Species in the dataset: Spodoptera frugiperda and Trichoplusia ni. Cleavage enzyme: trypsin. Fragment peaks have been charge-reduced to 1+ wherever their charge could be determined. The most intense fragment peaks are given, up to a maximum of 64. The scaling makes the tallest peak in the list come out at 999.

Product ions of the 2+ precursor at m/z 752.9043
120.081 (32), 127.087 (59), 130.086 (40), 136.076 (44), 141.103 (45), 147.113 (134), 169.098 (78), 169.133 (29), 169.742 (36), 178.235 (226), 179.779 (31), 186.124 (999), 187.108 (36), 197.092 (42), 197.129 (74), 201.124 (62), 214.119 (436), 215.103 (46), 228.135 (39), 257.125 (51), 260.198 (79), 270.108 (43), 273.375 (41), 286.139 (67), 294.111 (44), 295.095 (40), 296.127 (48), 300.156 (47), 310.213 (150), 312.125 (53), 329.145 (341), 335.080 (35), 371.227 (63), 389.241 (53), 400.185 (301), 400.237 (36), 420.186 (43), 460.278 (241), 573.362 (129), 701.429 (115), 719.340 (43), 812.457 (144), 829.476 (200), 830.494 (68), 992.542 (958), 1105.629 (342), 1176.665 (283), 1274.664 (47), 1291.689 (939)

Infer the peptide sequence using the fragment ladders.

For the precursor at m/z 752.9043 in charge state 2+, the neutral mass is 1503.794 Da.

The y series is read from the C-terminus and starts from water plus a proton (19.018):
y1 147.113: +128.095 = K
y2 260.198: +113.085 = L/I
y3 389.241: +129.043 = E
y4 460.278: +71.037 = A
y5 573.362: +113.084 = L/I
y6 701.429: +128.067 = Q
y7 829.476: +128.047 = Q
y8 992.542: +163.066 = Y
y9 1105.629: +113.087 = L/I
y10 1176.665: +71.036 = A
y11 1291.689: +115.024 = D
MH+ exceeds the last y ion by 213.11, corresponding to a gap that may be G + R, or N + V (this step gives no order)

For the b series, read from the N-terminus and start from a proton (1.007):
b2 214.119: +213.112 = a gap that may be G + R, or N + V (this step gives no order)
b3 329.145: +115.026 = D
b4 400.185: +71.040 = A

From these steps alone: [213.112 Da]DALYQQLAELK. Any L could be I.

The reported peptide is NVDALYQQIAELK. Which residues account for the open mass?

213.112 = NV (calculated 213.111)
Whole peptide: calculated 1503.793 Da, measured 1503.794.

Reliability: 99%
Identified fragments: 130.086 y1-17 | 136.076 Y immonium | 147.113 y1 | 186.124 a2 | 187.108 int. VD-28 | 197.092 b2-17 | 214.119 b2 | 215.103 int. VD | 257.125 int. QQ | 260.198 y2 | 286.139 int. VDA | 300.156 int. DAL | 312.125 b3-17 | 329.145 b3 | 371.227 y3-18 | 389.241 y3 | 400.185 b4 | 420.186 int. YQQ | 460.278 y4 | 573.362 y5 | 701.429 y6 | 812.457 y7-17 | 829.476 y7 | 992.542 y8 | 1105.629 y9 | 1176.665 y10 | 1274.664 y11-17 | 1291.689 y11